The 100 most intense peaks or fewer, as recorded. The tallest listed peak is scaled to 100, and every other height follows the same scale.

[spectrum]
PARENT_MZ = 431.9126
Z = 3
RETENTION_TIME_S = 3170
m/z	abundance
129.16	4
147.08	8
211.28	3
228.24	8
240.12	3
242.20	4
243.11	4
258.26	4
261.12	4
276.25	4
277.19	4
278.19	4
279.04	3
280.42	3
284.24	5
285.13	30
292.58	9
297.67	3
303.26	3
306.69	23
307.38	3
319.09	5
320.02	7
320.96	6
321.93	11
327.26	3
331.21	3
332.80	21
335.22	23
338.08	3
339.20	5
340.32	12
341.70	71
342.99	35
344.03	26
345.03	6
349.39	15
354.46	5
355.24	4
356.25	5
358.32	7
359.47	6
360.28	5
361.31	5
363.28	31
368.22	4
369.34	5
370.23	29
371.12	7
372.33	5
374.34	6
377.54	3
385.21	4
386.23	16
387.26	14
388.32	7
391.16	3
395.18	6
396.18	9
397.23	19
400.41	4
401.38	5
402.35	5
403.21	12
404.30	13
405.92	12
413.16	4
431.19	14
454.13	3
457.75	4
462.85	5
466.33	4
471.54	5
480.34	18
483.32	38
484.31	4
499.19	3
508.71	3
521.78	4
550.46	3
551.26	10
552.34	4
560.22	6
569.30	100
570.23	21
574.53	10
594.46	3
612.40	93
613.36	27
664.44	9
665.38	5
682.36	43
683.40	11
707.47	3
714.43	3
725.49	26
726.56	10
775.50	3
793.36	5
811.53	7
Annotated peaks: 147.08 -> y1 +K, 278.19 -> y2 +M, 335.22 -> y3 +G, 569.30 -> y5 +FS, 285.13 -> y5^2, 682.36 -> y6 +L, 341.70 -> y6^2, 370.23 -> b3 +KQI, 483.32 -> b4 +L, 612.40 -> b5 +E, 306.69 -> b5^2, 725.49 -> b6 +L, 363.28 -> b6^2, 480.34 -> b8^2 +FS, 404.30 -> y4-H2O, 551.26 -> y5-H2O, 332.80 -> y6-H2O^2, 397.23 -> y7-H2O^2, 466.33 -> b4-NH3, 574.53 -> b10^2 or y10-H2O^2, 371.12 -> b3 13C, 484.31 -> b4 13C, 552.34 -> y5-H2O 13C, 570.23 -> y5 13C, 613.36 -> b5 13C, 683.40 -> y6 13C, 726.56 -> b6 13C
Likeliest peptide: KQILELFSGMK
Match confidence: 0.99
Could also be: none
Mods: none
Monoisotopic mass: 1292.7162 Da
Measured neutral mass: 1292.716 Da

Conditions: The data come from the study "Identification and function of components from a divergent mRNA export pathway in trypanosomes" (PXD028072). The sample was sourced from Trypanosoma cruzi Dm28c. Experimental condition: strain: Dm28c; genotype: wild type. The sample was digested using trypsin. Instrument = LTQ Orbitrap XL ETD. MS2 resolution: low (0.5 m/z tolerance).